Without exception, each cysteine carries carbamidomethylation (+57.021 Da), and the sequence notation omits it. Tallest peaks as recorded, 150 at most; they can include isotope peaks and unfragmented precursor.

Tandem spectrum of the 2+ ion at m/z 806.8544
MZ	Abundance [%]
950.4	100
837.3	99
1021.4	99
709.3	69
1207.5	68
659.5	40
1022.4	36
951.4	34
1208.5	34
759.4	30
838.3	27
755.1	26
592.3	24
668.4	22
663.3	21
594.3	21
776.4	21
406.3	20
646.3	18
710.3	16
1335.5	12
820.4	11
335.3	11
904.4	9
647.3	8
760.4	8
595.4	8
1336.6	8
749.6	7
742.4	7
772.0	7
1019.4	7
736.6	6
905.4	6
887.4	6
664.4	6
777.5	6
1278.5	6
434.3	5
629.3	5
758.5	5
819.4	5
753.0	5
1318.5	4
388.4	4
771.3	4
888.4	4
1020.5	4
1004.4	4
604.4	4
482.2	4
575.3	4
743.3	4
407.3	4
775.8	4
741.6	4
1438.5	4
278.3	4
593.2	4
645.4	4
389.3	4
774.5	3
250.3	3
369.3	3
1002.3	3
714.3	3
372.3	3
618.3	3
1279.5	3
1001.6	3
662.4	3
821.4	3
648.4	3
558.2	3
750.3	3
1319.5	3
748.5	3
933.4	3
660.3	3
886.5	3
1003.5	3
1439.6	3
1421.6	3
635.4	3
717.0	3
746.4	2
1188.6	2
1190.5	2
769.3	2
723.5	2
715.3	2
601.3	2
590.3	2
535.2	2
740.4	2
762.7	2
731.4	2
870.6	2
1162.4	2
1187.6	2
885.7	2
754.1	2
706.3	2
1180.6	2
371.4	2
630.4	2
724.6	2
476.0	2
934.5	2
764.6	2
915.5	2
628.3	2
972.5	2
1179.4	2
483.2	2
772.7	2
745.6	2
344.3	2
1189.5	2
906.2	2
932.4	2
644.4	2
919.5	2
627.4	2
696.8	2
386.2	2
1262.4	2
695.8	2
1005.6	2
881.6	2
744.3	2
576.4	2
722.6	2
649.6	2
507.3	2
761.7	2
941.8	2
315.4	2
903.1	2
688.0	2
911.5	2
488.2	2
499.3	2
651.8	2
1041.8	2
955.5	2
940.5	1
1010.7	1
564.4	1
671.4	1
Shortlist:
- NYQWALQDCVCR: 0.99
Elemental formula: C68H101N21O21S2; Calculated monoisotopic mass: 1611.6922 Da; Precursor mass error: +1.2 ppm; Explained intensity: 76%; Bonds covered: 10 of 11; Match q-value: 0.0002; From protein: Salivary glue protein Sgs-5 (Sgs5, P07701); Organism: Drosophila melanogaster
Assignments: 278.3 is b2, 335.3 is y2, 406.3 is b3, 407.3 is b3 13C, 434.3 is y3, 575.3 is b4-NH3, 576.4 is b4-NH3 13C, 592.3 is b4, 593.2 is b4 13C, 594.3 is y4, 595.4 is y4 13C, 646.3 is b5-NH3, 647.3 is b5-NH3 13C, 659.5 is y10-H2O++, 663.3 is b5, 664.4 is b5 13C, 668.4 is y10++, 709.3 is y5, 710.3 is y5 13C, 776.4 is b6, 777.5 is b6 13C, 819.4 is y6-H2O, 820.4 is y6-NH3, 821.4 is y6-NH3 13C, 837.3 is y6, 838.3 is y6 13C, 887.4 is b7-NH3, 888.4 is b7-NH3 13C, 904.4 is b7, 905.4 is b7 13C, 933.4 is y7-NH3, 934.5 is y7-NH3 13C, 950.4 is y7, 951.4 is y7 13C, 1001.6 is b8-H2O, 1004.4 is y8-NH3, 1005.6 is y8-NH3 13C, 1019.4 is b8, 1020.5 is b8 13C, 1021.4 is y8, 1022.4 is y8 13C, 1162.4 is b9-NH3, 1190.5 is y9-NH3, 1207.5 is y9, 1208.5 is y9 13C, 1278.5 is b10, 1279.5 is b10 13C, 1318.5 is y10-NH3, 1319.5 is y10-NH3 13C, 1335.5 is y10, 1336.6 is y10 13C, 1421.6 is b11-NH3, 1438.5 is b11, 1439.6 is b11 13C

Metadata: organism=Drosophila melanogaster. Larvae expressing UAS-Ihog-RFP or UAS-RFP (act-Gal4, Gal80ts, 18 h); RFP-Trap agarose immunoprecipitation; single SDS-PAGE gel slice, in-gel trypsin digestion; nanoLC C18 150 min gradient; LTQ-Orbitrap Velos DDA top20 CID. The sample: material: whole larvae; genotype: act-Gal4, Gal80ts > UAS-Ihog-RFP; treatment: RFP-Trap pull-down of Ihog-RFP; time: 18 h transgene expression; extract: RFP-Trap immunoprecipitate. Peptides were produced with trypsin as the protease. Spectra from LTQ Orbitrap Velos, fragmentation method CID. Fragments were measured at unit resolution, so match them within 0.5 m/z.